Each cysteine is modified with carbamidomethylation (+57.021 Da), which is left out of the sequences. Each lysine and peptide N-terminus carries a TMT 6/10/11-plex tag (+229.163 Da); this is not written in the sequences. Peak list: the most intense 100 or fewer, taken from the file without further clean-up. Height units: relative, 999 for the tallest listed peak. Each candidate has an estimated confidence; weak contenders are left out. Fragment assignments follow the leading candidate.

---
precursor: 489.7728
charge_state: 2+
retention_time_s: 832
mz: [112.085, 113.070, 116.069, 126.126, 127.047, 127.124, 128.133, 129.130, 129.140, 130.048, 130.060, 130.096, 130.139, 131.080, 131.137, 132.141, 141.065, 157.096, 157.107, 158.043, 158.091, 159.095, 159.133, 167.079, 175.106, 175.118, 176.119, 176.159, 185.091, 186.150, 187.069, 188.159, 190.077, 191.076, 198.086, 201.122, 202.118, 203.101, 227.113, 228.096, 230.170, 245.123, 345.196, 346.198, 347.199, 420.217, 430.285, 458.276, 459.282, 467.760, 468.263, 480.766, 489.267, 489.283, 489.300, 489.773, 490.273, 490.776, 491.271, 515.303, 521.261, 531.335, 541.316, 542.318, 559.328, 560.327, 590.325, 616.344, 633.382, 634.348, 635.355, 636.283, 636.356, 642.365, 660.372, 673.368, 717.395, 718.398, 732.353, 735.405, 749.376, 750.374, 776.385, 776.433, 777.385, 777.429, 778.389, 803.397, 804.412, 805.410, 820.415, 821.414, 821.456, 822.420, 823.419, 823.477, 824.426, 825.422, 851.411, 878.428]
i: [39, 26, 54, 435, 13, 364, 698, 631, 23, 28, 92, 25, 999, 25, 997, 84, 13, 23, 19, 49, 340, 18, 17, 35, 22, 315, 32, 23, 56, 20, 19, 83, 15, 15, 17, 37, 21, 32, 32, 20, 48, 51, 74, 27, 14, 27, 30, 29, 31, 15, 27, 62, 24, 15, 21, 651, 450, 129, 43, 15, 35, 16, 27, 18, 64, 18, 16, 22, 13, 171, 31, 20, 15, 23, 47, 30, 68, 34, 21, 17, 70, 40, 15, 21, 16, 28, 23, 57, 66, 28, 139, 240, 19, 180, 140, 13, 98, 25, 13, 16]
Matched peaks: 112.085 -> Imm-R-NH3, 126.126 -> tag reporter, 127.124 -> tag reporter, 128.133 -> tag reporter, 129.130 -> tag reporter, 129.140 -> tag reporter, 130.139 -> tag reporter, 131.137 -> tag reporter, 132.141 -> tag reporter M+1, 157.107 -> y1-H2O, 158.091 -> y1-NH3, 159.095 -> y1-NH3 M+1, 175.106 -> int TT-CO, 175.118 -> y1, 185.091 -> int TT-H2O, 203.101 -> int TT, 230.170 -> whole tag, 245.123 -> y2-NH3, 345.196 -> b1, 346.198 -> b1 M+1, 347.199 -> b1 M+2, 420.217 -> y4, 430.285 -> a2, 458.276 -> b2, 480.766 -> precursor-H2O(2+), 489.773 -> precursor(2+), 490.273 -> precursor(2+) M+1, 490.776 -> precursor(2+) M+2, 521.261 -> y5, 531.335 -> a3, 541.316 -> b3-H2O, 542.318 -> b3-H2O M+1, 559.328 -> b3, 560.327 -> b3 M+1, 616.344 -> y6-H2O, 634.348 -> y6, 635.355 -> y6 M+1, 636.356 -> y6 M+2, 642.365 -> b4-H2O, 660.372 -> b4, 717.395 -> b5, 718.398 -> b5 M+1, 776.433 -> a6, 804.412 -> b6, 805.410 -> b6 M+1
Top candidate: DITTGSR [fairly confident]
Modified residues: only the fixed ones | Elemental formula: C37[13C]4H72N11[15N]O15 | Matched intensity: 77% | Measured neutral mass: 977.531 Da | Residues the ladder does not order: none

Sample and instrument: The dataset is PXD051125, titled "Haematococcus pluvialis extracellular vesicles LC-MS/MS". The study profiles the proteins of extracellular vesicles isolated from the culture medium of the microalga Haematococcus pluvialis at three growth stages (green vegetative motile, green nonmotile, red nonmotile cyst), grown under high light and sodium acetate stress. Two biological replicates per stage were TMT-labelled, pooled, and fractionated by HPLC before LC-MS/MS. Recorded for this sample: organism: Haematococcus pluvialis; material: extracellular vesicles from culture medium; treatment: high light (350 µmol/m2/s) and sodium acetate (45 mM) stress; extract: exosome protein extraction kit, tryptic peptides; method: TMT labelling, HPLC fractionation, LC-MS/MS. Protease used: trypsin.